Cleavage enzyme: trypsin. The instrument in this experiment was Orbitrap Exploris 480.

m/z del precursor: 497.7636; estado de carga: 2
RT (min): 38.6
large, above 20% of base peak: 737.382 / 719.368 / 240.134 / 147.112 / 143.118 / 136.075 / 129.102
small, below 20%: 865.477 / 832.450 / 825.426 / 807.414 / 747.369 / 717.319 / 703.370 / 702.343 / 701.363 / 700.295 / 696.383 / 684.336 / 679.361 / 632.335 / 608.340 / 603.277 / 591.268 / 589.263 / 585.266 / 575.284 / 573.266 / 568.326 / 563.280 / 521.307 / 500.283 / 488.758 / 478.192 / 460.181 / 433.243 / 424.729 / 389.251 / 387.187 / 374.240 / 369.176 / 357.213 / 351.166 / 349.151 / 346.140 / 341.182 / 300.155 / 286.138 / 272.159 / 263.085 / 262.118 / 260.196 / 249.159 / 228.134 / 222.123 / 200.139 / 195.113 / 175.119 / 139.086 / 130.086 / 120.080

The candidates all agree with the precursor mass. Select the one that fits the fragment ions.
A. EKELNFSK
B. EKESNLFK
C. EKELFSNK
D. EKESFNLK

D
How many b and y ions match? 6 for A, 7 for B, 6 for C and 9 for D.

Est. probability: 0.99
Assignments: 129.10: y1-H2O; 719.37: y6-H2O; 737.38: y6; 147.11: y1; 240.13: b2-H2O; 608.34: y5; 130.09: y1-NH3; 120.08: Imm-F; 260.20: y2; 374.24: y3; 488.76: parent-H2O++; 349.15: SFN internal; 262.12: FN internal; 369.18: b3-H2O; 200.14: NL-CO internal; 521.31: y4; 433.24: y7++; 357.21: y3-NH3; 424.73: y7-NH3++; 478.19: ESFN internal; 228.13: NL internal; 387.19: b3; 717.32: b6-H2O; 603.28: b5-H2O; 865.48: y7